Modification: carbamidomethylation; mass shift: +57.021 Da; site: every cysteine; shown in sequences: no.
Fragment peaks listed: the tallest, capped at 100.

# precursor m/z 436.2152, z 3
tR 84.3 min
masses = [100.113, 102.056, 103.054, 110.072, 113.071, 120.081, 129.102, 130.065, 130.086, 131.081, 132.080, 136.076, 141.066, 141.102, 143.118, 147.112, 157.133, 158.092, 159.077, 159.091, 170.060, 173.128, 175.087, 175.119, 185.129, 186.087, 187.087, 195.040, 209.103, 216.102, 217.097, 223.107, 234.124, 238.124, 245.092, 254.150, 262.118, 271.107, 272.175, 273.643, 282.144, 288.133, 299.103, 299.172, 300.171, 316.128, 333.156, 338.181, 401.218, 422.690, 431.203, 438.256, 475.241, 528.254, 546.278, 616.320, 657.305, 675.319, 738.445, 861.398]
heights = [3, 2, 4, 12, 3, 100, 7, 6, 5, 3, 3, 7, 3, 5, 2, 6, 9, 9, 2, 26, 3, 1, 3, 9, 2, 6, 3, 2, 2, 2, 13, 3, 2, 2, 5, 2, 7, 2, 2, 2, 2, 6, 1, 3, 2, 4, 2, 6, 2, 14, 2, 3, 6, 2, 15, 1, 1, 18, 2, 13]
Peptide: FNALWEAHYR - near certain
Modifications: none
Elemental formula: C62H83N17O15
Precursor mass error: -1.3 ppm
Matched intensity: 74%
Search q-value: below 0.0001
Annotated peaks: immonium E = 102.056, immonium H = 110.072, immonium F = 120.081, immonium Y = 136.076, AL-CO internal = 157.133, y1-NH3 = 158.092, immonium W = 159.091, y1 = 175.119, AL internal = 185.129, NA internal = 186.087, AH internal = 209.103, a2 = 234.124, y3++ = 238.124, b2-NH3 = 245.092, b2 = 262.118, LW-CO internal = 272.175, y4++ = 273.643, NAL internal = 299.172, LW internal = 300.171, b3-NH3 = 316.128, b3 = 333.156, y2 = 338.181, y6-NH3++ = 422.690, y6++ = 431.203, y3 = 475.241, y4 = 546.278, y5-H2O = 657.305, y5 = 675.319, y6 = 861.398

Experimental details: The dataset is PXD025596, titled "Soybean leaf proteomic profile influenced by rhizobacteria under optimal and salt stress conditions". Organism(s): Glycine max. Experimental condition: material: leaf; setting: growth chamber, vermiculite; time: 28 days after planting. Proteins were subjected to digestion with trypsin. Mass spectrometer used: Q Exactive HF.